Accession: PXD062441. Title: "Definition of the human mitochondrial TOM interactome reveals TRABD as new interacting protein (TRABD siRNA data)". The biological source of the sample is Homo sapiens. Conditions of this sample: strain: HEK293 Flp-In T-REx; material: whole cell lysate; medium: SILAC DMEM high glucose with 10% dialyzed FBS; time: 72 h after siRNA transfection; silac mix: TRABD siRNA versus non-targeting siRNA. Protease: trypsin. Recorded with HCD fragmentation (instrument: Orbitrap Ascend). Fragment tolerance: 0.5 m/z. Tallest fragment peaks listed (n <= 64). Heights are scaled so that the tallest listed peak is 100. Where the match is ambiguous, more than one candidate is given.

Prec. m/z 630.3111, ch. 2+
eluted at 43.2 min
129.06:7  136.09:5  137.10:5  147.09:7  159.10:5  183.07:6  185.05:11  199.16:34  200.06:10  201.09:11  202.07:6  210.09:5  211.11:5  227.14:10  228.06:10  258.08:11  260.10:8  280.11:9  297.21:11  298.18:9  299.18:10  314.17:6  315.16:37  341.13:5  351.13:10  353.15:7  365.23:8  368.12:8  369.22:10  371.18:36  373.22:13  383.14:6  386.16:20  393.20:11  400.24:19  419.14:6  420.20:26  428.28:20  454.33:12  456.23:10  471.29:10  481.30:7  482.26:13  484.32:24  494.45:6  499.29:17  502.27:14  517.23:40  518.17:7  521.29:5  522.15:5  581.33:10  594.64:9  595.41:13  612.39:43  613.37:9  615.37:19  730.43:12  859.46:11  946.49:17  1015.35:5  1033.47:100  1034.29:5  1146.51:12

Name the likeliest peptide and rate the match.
{"LLSSEDIEGMR[Label:13C(6)15N(4)]": "99%"}

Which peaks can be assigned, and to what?
y1 at 185.05; a2 at 199.16; b2 at 227.14; b3-NH3 at 297.21; y2-NH3 or y5-H2O^2 at 299.18; b3 at 314.17; y3 at 373.22; b4-H2O at 383.14; y4-H2O at 484.32; y4 at 502.27; y9^2 at 517.23; y5 at 615.37; y6 at 730.43; y7 at 859.46; y8 at 946.49; y9 at 1033.47; y9 isotope at 1034.29; y10 at 1146.51